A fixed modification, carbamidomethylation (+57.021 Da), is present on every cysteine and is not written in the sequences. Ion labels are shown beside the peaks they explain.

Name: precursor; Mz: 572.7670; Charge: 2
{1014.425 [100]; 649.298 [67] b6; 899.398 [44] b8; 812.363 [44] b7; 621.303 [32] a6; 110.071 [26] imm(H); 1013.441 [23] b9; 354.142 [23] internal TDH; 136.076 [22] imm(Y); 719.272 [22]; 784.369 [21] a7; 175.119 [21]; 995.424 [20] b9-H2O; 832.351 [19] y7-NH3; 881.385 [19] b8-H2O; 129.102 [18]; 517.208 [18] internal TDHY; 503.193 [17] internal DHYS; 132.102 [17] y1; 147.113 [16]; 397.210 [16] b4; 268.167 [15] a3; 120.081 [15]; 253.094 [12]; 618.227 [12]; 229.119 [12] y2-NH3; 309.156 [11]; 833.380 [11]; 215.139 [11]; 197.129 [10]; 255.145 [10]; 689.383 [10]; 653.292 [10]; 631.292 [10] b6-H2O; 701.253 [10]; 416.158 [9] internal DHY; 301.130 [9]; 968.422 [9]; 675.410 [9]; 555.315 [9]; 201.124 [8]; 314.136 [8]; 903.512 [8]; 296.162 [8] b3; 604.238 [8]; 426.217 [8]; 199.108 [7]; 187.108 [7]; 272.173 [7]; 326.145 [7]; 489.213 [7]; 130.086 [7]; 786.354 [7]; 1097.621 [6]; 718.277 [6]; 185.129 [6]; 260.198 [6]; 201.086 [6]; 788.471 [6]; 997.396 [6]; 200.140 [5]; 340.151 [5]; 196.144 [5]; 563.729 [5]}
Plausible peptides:
* [Gln->pyro-Glu]-QALTDHYSNL 99%
Modified residues: cyclisation to pyroglutamate on the N-terminus | Elemental formula: C50H73N13O18 | Calculated monoisotopic mass: 1143.5197 Da | Error: -0.2 ppm | Explained intensity: 50% | Bonds covered: 6 of 9 | Stretches of unproven order: Q1-L3, D5-H6

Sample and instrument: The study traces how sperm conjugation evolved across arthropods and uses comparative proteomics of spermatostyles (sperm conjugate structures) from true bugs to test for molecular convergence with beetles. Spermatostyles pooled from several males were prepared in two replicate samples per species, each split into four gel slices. Sample conditions: organism: Cuerna striata; material: spermatostyles (pooled from several males); extract: SDS-PAGE gel slice, in-gel tryptic digest; fraction: gel slice 3. The protein sample was treated with trypsin for digestion. Measured on Orbitrap Fusion Lumos.